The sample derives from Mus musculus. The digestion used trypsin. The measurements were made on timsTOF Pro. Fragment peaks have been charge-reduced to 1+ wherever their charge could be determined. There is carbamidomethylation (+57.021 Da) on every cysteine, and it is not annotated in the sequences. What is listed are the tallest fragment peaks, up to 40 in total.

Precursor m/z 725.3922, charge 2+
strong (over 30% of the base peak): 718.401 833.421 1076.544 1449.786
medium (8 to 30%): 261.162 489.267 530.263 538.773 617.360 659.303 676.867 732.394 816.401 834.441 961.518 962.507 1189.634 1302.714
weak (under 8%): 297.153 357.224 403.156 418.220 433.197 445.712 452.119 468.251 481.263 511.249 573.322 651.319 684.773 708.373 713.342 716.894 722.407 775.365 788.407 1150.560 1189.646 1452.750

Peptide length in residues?
12 residues.

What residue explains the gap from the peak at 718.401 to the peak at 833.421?
A residue mass of 115.027, that of asparagine (N) with deamidation, matches the observed gap of 115.020.

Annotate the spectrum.
261.162 = b2, 481.263 = y8++, 489.267 = b4, 530.263 = y9-NH3++, 538.773 = y9++, 617.360 = b5, 718.401 = y6, 732.394 = b6, 816.401 = y7-NH3, 833.421 = y7, 961.518 = y8, 1076.544 = y9, 1189.634 = y10, 1302.714 = y11, 1449.786 = parent

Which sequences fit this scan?
FLIDKN[Deamidated]GCVVKR
Estimated confidence: 0.99
Alternative assignments: n/a